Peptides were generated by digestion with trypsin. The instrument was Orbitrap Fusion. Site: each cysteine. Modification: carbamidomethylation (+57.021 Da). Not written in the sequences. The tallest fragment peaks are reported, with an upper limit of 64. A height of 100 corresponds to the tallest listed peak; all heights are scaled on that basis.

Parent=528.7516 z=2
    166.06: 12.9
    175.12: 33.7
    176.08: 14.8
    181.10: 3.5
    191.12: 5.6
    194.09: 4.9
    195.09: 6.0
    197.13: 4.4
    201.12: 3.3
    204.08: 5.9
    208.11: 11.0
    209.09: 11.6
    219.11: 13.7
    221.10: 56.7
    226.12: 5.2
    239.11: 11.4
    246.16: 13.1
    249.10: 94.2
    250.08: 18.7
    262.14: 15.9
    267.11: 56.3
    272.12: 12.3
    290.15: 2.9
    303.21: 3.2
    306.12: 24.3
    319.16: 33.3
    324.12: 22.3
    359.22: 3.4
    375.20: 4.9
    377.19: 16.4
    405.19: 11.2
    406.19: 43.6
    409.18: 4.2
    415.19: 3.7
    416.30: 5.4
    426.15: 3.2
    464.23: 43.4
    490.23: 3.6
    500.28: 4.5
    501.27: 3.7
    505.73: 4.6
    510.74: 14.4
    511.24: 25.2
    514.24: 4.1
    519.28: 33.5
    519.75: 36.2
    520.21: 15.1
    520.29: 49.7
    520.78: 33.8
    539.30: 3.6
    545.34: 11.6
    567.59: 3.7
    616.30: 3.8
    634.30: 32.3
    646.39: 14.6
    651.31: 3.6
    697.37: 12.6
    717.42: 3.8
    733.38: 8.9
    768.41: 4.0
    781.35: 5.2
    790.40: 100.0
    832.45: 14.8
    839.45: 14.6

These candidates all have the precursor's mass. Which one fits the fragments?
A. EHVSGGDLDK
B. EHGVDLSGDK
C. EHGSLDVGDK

EHGVDLSGDK, candidate B. Ion matches (b and y): 4 for A, 10 for B and 7 for C.

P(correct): 0.99
Fragment matches:
790.40,y8
249.10,b2-H2O
267.11,b2
406.19,y4
464.23,y9++
519.75,parent-H2O++
519.28,y5
319.16,y3
634.30,y6
306.12,b3-H2O
262.14,y2
520.21,b5-H2O
272.12,int GVD
239.11,a2
405.19,b4-H2O
733.38,y7
195.09,int HG
409.18,int HGVD
616.30,y6-H2O
501.27,y5-H2O
651.31,b6
201.12,int LS
Likely also present: QPDATELKR [z=2] - y1 175.12, b2 226.12, y2 303.21, y3 416.30, y4 545.34, y5 646.39, y7 832.45